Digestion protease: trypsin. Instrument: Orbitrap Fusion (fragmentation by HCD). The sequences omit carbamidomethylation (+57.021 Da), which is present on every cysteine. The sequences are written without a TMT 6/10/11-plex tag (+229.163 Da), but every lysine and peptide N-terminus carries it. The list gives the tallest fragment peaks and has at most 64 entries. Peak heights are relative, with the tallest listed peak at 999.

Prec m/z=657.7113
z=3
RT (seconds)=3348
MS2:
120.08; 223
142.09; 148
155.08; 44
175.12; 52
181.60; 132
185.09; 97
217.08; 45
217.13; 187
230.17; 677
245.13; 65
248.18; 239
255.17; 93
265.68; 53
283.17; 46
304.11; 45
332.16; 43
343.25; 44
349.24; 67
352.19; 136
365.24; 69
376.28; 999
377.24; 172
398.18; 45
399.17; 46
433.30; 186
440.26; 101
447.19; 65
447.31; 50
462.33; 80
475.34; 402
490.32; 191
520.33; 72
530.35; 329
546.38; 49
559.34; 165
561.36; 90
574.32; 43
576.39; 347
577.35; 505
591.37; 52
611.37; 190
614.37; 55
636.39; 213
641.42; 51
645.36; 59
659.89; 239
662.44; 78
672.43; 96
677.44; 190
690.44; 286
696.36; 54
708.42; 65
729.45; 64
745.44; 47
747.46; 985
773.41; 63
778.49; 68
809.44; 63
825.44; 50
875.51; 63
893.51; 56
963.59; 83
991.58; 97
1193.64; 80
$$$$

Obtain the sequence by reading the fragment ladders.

For precursor m/z 657.7113 and charge 3+: neutral mass 1970.112 Da.

In the y series, reading runs from the C-terminus and begins at water plus a proton (19.018):
y1 376.28: +357.26 = K(+229.16)
y2 475.34: +99.06 = V
y3 576.39: +101.05 = T
y4 677.44: +101.05 = T
y5 778.49: +101.05 = T
y6 893.51: +115.02 = D
From the last y ion to the intact peptide (MH+): 1077.61 = unidentified residues

b series read N-terminus first; origin at a proton (1.007):
b1 377.24: +376.23 = F with the terminal +229.16
b2 490.32: +113.08 = L/I
b3 577.35: +87.03 = S
b4 690.44: +113.09 = L/I
b5 747.46: +57.02 = G
b7 991.58: +244.12 = possibly F + P, or L/I + M (order not shown)
b9 1193.64: +202.06 = possibly A + M, or D + S (order not shown)

Joining the ladders at b 991.58 and y 893.51: 87.04 = S

Reading, N- to C-terminus: FLSLG[244.12 Da]SDTTTVK (unresolved stretches are given as masses). L is written for L/I.

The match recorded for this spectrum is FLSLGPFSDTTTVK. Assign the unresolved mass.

PF accounts for the 244.12 gap (calc. 244.121).
Peptide mass: 1970.113 Da (calculated).

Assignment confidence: 99%
Fragment assignments: 376.28: y1, 747.46: b5, 230.17: whole tag, 577.35: b3, 475.34: y2, 576.39: y3, 690.44: b4, 120.08: F immonium, 490.32: b2, 677.44: y4, 217.13: internal PF-CO, 377.24: b1, 559.34: b3-H2O, 991.58: b7, 672.43: b4-H2O, 963.59: a7, 1193.64: b9, 462.33: a2, 662.44: a4, 778.49: y5, 349.24: a1, 245.13: internal PF, 447.19: internal PFSD, 729.45: b5-H2O, 893.51: y6, 217.08: internal DT, 304.11: internal SDT, 155.08: internal GP, 332.16: internal PFS